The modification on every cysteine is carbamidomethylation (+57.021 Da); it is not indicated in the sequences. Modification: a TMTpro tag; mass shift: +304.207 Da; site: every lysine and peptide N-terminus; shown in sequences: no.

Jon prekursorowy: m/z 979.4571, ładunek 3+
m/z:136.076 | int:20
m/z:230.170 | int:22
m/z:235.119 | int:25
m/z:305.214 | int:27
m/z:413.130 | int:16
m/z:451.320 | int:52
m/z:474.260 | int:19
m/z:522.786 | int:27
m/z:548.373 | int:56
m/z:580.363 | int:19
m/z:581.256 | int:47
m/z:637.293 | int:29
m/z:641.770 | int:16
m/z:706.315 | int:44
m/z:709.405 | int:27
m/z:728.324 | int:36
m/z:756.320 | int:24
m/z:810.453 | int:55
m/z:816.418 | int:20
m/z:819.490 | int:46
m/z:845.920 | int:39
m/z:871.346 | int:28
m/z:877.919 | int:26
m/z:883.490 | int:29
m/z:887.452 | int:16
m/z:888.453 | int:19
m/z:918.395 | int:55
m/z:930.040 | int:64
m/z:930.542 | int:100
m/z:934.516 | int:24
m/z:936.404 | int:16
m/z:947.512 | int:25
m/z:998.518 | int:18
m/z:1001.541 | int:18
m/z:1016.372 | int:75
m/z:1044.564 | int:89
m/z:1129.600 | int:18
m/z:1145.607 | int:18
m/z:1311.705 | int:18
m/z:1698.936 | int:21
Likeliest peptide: GCDS[+79.9663]PDPDTSYVLTPHTEEK
How sure: confident, 99%
Modified residues: phosphorylation on S4; Chemical formula: C110[13C]14H193N26[15N]4O47PS; Theoretical neutral mass: 2935.3444 Da; Matched intensity: 45%; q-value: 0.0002; Protein: Myocyte-specific enhancer factor 2A (MEF2A, Q02078); Residues: 95-114; Taxon: Homo sapiens; Stretches of unproven order: G1-D3, S4-D6, P7-L13
Labelled peaks:
451.320,y1+
580.363,y2+
709.405,y3+
810.453,y4+
947.512,y5+
474.260,y5++
1044.564,y6+
522.786,y6++
1145.607,y7+
637.293,b3+
1016.372,b6+
706.315,b4-H3PO4+
918.395,b6-H3PO4+
235.119,internal-PH
136.076,imm Y
305.214,tag ion

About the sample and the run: Sampled organism(s): Homo sapiens. Conditions of this sample: strain: HEC-50B; material: cells; time: 12 days culture; extract: phosphopeptides (Fe-NTA enrichment); mixed conditions: wild type and MAPK14 knockout, 2D monolayer and 3D spheroid; fraction: 1. Peptides were generated by digestion with trypsin. Instrument: Orbitrap Exploris 480; fragmentation: HCD.